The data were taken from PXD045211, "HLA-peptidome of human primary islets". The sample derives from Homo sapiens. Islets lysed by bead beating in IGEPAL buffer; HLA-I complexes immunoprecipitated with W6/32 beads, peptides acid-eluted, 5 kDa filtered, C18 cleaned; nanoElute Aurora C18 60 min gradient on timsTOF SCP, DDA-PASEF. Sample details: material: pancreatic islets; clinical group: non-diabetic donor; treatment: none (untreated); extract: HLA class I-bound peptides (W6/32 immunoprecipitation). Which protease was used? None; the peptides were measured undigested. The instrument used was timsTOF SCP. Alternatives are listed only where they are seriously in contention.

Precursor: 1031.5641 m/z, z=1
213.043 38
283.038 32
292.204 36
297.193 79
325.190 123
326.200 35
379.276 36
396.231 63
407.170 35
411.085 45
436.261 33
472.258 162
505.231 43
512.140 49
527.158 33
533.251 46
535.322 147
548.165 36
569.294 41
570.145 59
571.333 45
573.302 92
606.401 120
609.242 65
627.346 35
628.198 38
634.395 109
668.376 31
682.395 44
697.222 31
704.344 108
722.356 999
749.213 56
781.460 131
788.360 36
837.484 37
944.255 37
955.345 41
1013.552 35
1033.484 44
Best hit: VPIPAGVFTM
Match confidence: strong, 90%
Modified residues: none | Formula: C49H78N10O12S | Error: +4.5 ppm | Share of listed intensity explained: 62% | Bond coverage: 4 of 9 | Protein match: Formylglycine-generating enzyme (SUMF1, Q8NBK3) | Residues: 92-101 | Taxon: Homo sapiens | Measured neutral mass: 1030.557 Da | Residues the ladder does not order: V1-I3, P4-G6, T9-M10
Assignments: 325.190 = internal PAGV; 436.261 = internal PIPAG; 472.258 = internal PAGVF; 535.322 = b6; 573.302 = internal PAGVFT; 606.401 = a7; 634.395 = b7; 704.344 = y7-H2O; 722.356 = y7; 781.460 = b8; 1013.552 = precursor-H2O